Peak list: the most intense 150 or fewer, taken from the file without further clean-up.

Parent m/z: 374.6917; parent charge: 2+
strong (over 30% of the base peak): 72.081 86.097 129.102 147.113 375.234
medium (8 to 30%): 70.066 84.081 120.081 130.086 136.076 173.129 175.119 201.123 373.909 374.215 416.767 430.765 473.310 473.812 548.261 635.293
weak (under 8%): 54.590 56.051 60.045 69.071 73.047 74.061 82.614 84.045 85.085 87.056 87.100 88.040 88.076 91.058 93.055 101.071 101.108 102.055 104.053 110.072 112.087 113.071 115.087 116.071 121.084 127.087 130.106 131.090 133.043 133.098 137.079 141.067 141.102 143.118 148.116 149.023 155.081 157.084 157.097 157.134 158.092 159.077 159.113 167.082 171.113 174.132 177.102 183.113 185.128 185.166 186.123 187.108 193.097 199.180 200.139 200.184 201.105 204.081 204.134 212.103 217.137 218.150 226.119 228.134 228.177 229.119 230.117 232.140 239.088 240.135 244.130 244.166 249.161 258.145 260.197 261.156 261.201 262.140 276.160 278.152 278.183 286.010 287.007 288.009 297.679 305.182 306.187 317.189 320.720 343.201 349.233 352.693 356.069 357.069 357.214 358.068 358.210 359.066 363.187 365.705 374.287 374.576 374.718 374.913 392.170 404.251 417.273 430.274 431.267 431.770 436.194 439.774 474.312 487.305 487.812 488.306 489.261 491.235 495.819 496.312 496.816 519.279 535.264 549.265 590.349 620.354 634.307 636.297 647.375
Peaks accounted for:
* 175.119 = y1 +R
* 232.140 = y2 +G
* 392.170 = y3 +C(cam)
* 491.235 = y4 +V
* 548.261 = y5 +G
* 635.293 = y6 +S
* 201.123 = b2 +IS
* 258.145 = b3 +G
* 357.214 = b4 +V
* 158.092 = y1-NH3
* 183.113 = b2-H2O
* 240.135 = b3-H2O
* 173.129 = a2
* 226.119 = internal-SGV-H2O
* 244.130 = internal-SGV
* 60.045 = immonium S
* 72.081 = immonium V
* 86.097 = immonium L/I
* 112.087 = immonium R-NH3
* 133.043 = immonium C(cam)
* 87.100 = immonium L/I isotope
* 174.132 = a2 isotope
* 549.265 = y5 isotope
* 636.297 = y6 isotope
Best match: ISGVC(cam)GR, high, 98%
Modifications: carbamidomethylation on C5 | Formula: C29H53N11O10S | Calculated mass: 747.3698 Da | Matched intensity: 28% | Cleavages seen: 6 of 6 | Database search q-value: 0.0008

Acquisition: Protease used: trypsin.